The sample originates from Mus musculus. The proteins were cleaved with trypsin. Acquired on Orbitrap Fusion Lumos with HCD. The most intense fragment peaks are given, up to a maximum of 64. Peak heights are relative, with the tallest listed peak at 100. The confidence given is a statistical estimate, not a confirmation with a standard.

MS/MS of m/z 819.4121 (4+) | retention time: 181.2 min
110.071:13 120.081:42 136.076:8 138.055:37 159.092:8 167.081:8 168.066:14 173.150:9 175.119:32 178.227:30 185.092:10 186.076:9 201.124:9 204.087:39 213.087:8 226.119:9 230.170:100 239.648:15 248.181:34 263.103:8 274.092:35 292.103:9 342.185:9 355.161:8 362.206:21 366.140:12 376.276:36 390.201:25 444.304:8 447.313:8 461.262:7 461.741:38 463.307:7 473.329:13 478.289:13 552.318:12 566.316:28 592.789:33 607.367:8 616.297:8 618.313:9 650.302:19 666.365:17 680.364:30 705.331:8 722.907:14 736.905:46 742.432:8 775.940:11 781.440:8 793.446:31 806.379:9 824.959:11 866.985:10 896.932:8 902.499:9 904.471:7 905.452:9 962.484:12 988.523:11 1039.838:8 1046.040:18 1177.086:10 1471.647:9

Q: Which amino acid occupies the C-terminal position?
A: Arginine (R).

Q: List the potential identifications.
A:
* [TMT6plex]-C[Carbamidomethyl]PEGTK[TMT6plex]PMLIFAGDDFDVTEDFRR - 99%

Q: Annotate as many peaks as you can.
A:
ion	m/z
imm(F)	120.081
y1	175.119
int(VT)	201.124
intact tag	230.170
y3^2	239.648
int(DF)	263.103
int(PML)	342.185
a1	362.206
b1	390.201
y3-NH3	461.262
y7^2	461.741
y3	478.289
b6^2	566.316
y9^2	592.789
b3	616.297
y10^2	650.302
b8^2	680.364
y5-NH3	705.331
b9^2	736.905
int(PEGTK[TMT6plex])	742.432
b10^2	793.446
y6-NH3	806.379
b11^2	866.985
b12^2	902.499
y7-H2O	904.471
y7-NH3	905.452
y23^3	962.484
b14^2	988.523
b15^2	1046.040
b17^2	1177.086
y12	1471.647

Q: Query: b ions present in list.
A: b1, b3, b6, b8, b9, b10, b11, b12, b14, b15 and b17.

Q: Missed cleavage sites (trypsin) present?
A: Missed cleavages: 1; C-terminal to R23.